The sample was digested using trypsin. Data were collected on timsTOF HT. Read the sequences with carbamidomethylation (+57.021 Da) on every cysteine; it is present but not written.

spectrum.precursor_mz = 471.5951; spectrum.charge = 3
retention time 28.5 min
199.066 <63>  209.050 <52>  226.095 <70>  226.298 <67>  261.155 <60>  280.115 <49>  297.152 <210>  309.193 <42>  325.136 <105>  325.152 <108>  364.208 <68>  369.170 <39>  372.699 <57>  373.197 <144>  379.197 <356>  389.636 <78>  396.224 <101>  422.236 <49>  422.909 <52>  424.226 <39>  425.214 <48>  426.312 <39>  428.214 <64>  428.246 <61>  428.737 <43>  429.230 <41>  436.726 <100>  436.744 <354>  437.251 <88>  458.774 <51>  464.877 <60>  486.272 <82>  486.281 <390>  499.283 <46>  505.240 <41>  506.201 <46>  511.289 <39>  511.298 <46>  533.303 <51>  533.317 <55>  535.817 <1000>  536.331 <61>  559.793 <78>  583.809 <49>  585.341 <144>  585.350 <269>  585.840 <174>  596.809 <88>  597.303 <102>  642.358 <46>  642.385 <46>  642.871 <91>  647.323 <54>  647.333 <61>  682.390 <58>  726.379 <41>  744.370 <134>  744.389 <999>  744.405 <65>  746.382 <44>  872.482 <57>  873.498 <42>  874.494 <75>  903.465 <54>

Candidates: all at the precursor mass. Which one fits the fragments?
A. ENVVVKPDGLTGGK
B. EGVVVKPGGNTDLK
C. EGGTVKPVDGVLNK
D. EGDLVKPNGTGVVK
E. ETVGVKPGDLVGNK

Choice A (ENVVVKPDGLTGGK). Matched b and y ions by option: 10 for A, 2 for B, 3 for C, 1 for D and 2 for E.

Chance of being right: 99%
Peak annotations: 261.155: y3, 325.152: b3-H2O, 372.699: y8++, 424.226: b4-H2O, 436.744: y9++, 486.281: y10++, 535.817: y11++, 585.350: y12++, 596.809: b12-NH3++, 642.358: y13++, 647.333: y7, 726.379: y8-H2O, 744.389: y8, 872.482: y9